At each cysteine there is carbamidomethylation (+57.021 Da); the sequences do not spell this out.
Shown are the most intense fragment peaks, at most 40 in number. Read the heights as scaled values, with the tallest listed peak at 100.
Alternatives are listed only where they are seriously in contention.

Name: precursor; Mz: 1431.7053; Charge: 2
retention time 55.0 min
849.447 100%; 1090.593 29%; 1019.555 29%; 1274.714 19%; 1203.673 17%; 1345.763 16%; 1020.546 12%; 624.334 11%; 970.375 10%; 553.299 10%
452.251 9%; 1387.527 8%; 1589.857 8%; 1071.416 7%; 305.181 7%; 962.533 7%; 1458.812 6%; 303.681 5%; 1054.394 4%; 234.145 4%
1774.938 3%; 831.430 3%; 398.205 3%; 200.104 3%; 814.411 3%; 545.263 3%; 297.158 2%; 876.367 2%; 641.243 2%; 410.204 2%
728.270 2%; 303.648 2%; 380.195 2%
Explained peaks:
234.145,y2
305.181,y3
452.251,y4
553.299,y5
624.334,y6
849.447,y8
962.533,y9
1019.555,y10
1090.593,y11
1203.673,y12
1274.714,y13
1345.763,y14
1589.857,y16
1774.938,y18
200.104,b2
831.430,y8-18
410.204,b4-18
641.243,b6-17
728.270,b7-17
970.375,b9-17
1071.416,b10-17
1387.527,b13-17
297.158,PQA internal
398.205,PQAT internal
Top hit: QAIDDDSNQTGQMLAALAGLPQATFASK [secure, 99%]
PTMs: none
Molecular formula: C121H196N34O44S
Monoisotopic mass: 2861.3865 Da
Precursor mass error: +3.3 ppm
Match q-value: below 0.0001

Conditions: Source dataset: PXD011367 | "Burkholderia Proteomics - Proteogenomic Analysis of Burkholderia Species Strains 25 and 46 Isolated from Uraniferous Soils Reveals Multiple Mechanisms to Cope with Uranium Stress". The sample comes from Burkholderia sp. H5.7(2011). Sample details: strain: SRS-46; genome: SAMN08567954; material: cells; treatment: uranyl nitrate; dose: 1000 µM uranium; time: 1 day; medium: 4 M medium with 0.04% yeast extract. The protein sample was treated with trypsin for digestion. Instrument of acquisition: Q Exactive.